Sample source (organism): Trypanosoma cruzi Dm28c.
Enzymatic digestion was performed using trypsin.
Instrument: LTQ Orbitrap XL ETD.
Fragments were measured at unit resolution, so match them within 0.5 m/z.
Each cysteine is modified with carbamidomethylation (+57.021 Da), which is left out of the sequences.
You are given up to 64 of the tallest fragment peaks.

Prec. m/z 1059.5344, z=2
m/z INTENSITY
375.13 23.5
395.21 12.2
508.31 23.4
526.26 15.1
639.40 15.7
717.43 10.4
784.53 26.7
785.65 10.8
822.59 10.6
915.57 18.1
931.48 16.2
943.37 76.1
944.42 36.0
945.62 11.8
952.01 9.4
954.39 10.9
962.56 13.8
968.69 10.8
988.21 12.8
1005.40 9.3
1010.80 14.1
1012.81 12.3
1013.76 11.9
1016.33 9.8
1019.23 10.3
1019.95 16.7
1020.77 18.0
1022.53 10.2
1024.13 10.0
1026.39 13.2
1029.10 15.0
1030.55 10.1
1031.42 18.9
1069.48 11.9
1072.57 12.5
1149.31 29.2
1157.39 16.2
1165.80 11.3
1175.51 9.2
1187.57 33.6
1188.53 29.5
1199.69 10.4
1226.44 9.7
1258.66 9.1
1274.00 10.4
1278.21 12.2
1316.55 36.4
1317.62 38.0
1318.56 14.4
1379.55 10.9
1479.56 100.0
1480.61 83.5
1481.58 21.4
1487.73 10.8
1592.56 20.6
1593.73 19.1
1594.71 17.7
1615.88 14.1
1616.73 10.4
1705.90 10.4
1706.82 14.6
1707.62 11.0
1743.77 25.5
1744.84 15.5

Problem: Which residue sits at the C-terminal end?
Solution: K (lysine).

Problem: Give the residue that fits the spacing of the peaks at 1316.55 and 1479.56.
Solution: Subtraction gives 163.01, which matches the residue mass of tyrosine (Y) (163.06).

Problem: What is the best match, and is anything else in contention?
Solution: ELGILIYEDEPETLQPMK (confident, 99%)

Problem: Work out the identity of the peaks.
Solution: 375.13 y3 | 395.21 b4-H2O | 508.31 b5-H2O | 526.26 b5 | 639.40 b6 | 717.43 y6 | 931.48 b8 | 943.37 y8 | 944.42 y8 13C | 1072.57 y9 | 1175.51 b10 | 1187.57 y10 | 1188.53 y10 13C | 1316.55 y11 | 1479.56 y12 | 1480.61 y12 13C | 1592.56 y13 | 1593.73 y13 13C | 1615.88 b14 | 1616.73 b14 13C | 1705.90 y14 | 1743.77 b15 | 1744.84 b15 13C